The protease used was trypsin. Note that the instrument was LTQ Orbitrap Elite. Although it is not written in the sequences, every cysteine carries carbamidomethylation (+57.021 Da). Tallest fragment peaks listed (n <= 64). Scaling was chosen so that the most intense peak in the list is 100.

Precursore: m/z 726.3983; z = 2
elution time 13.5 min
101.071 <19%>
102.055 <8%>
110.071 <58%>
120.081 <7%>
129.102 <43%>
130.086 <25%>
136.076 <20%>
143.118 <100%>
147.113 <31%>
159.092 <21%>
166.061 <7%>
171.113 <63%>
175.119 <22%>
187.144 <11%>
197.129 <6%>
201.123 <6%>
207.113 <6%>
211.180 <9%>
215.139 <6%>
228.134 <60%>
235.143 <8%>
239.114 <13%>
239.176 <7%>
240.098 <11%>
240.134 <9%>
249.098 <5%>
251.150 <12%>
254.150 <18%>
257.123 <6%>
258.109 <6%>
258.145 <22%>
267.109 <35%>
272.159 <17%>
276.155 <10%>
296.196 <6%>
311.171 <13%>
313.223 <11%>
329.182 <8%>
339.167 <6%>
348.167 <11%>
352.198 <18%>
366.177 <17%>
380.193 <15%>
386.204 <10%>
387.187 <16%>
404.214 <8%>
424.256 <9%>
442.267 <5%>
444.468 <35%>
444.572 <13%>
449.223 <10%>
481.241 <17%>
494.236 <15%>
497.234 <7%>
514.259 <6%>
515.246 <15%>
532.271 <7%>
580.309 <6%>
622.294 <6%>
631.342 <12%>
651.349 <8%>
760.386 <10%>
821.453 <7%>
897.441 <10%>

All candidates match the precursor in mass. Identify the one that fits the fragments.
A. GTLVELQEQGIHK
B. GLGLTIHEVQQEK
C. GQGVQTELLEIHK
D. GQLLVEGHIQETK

B (GLGLTIHEVQQEK). b and y ions matched in the spectrum: 2 for A, 12 for B, 1 for C and 1 for D.

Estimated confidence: 98%
Fragment assignments: 101.071 -> imm. Q, 102.055 -> imm. E, 110.071 -> imm. H, 129.102 -> y1-18, 130.086 -> y1-17, 143.118 -> a2, 147.113 -> y1, 171.113 -> b2, 187.144 -> int. LT-28, 197.129 -> int. LT-18, 215.139 -> int. LT, 228.134 -> b3, 239.114 -> int. HE-28, 240.098 -> int. QE-18, 249.098 -> int. HE-18, 251.150 -> int. IH, 254.150 -> int. GLT-18, 257.123 -> int. QQ, 258.109 -> int. QE, 258.145 -> y2-18, 267.109 -> int. HE, 272.159 -> int. GLT, 276.155 -> y2, 348.167 -> int. HEV-18, 352.198 -> int. TIH, 366.177 -> int. HEV, 380.193 -> int. IHE, 386.204 -> y3-18, 387.187 -> y3-17, 404.214 -> y3, 424.256 -> b5-18, 442.267 -> b5, 449.223 -> y7(2+), 481.241 -> int. TIHE, 494.236 -> int. HEVQ, 514.259 -> y4-18, 515.246 -> y4-17, 532.271 -> y4, 580.309 -> b11-17(2+), 631.342 -> y5, 760.386 -> y6, 821.453 -> b8, 897.441 -> y7